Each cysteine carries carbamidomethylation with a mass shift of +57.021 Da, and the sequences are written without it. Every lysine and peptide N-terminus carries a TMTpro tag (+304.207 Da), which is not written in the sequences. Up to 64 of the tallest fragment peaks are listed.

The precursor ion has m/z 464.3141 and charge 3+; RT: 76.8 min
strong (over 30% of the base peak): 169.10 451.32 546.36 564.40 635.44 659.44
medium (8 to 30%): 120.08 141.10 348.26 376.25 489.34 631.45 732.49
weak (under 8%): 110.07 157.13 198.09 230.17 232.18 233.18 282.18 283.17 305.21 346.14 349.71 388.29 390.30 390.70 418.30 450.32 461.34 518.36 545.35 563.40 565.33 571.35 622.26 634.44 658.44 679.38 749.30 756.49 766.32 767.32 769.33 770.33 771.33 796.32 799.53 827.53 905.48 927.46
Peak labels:
141.10  int PA-CO
169.10  int PA
282.18  int PAL
305.21  whole tag
348.26  a1
376.25  b1
451.32  y1
461.34  a2
489.34  b2
564.40  y2
631.45  a4
635.44  y3
659.44  b4
732.49  y4
756.49  b5
799.53  a6
827.53  b6
Candidate sequences:
#1 ALLGPALK [moderate]
#2 ALGLPALK [very low]
Two adjacent residues could be the other way round.
Precursor neutral mass: 1389.920 Da

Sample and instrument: Species of origin: Rattus norvegicus. Sample details: material: hippocampus; time: aged (70 weeks old at start); tmt mix: ethanol gavage and water gavage rats; fraction: 23. The peptides come from proteins digested with trypsin. Spectra from Q Exactive HF.